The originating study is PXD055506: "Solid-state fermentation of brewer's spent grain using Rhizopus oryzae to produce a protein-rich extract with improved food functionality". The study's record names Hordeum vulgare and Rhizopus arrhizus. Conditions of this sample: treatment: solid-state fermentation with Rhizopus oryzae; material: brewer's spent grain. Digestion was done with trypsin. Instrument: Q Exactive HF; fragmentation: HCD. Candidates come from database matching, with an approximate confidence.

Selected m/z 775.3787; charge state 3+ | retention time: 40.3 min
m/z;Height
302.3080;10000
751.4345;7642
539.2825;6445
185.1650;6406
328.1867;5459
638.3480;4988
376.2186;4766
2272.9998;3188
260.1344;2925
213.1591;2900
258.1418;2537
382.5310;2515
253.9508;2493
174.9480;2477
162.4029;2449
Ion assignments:
  751.4345 y6
  539.2825 y4
  185.1650 a2
  328.1867 b3
  638.3480 y5
  376.2186 y3
  213.1591 b2
  258.1418 y2-NH3
Peptide: VLDVEDGSTEDDANIIVYTQK
Probability: 90%
PTMs: none | Chemical formula: C99H158N24O40 | Precursor error: +3.2 ppm | Explained intensity: 61% | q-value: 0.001 | Residues whose order the peaks leave open: V1-L2, V4-I15, T19-K21